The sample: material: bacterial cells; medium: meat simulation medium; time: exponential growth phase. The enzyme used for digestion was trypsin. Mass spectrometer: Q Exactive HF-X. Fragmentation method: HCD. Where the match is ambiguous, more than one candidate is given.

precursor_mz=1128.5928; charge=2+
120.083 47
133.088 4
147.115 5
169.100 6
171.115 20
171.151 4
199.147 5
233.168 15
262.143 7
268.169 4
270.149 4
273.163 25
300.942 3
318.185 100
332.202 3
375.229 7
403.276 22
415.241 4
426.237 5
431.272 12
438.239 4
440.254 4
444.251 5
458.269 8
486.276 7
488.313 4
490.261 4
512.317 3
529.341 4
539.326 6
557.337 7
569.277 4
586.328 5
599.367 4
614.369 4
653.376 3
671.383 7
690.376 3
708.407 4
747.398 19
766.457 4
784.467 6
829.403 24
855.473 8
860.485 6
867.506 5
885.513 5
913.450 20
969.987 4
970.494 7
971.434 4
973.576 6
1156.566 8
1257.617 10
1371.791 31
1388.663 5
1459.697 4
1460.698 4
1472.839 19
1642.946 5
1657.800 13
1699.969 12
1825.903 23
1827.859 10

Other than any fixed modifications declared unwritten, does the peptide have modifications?
Modifications to report: none.

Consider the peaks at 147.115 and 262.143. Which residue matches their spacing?
Peak-to-peak difference 115.028; matches aspartate (D), residue mass 115.027.

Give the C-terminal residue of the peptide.
Lysine (K).

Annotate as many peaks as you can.
147.115 is y1, 262.143 is y2, 375.229 is y3, 488.313 is y4, 708.407 is y6, 855.473 is y7, 970.494 is y8, 1156.566 is y10, 1257.617 is y11, 1388.663 is y12, 1459.697 is y13, 1657.800 is y15, 829.403 is y15^2, 1825.903 is y17, 913.450 is y17^2, 969.987 is y18^2, 171.115 is b2, 318.185 is b3, 431.272 is b4, 599.367 is b6, 403.276 is a4, 169.100 is int(PA), 270.149 is int(APT), 332.202 is int(AFI), 438.239 is int(PAPTA), 120.083 is Imm-F, 1460.698 is y13 isotope

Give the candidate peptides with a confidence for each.
VAFIPAPTAMTGEDFGYLLDK [90%]

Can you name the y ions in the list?
y1, y2, y3, y4, y6, y7, y8, y10, y11, y12, y13, y15, y17 and y18.

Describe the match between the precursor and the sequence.
Calculation gives m/z 1128.5665, hence an error of +23.3 ppm.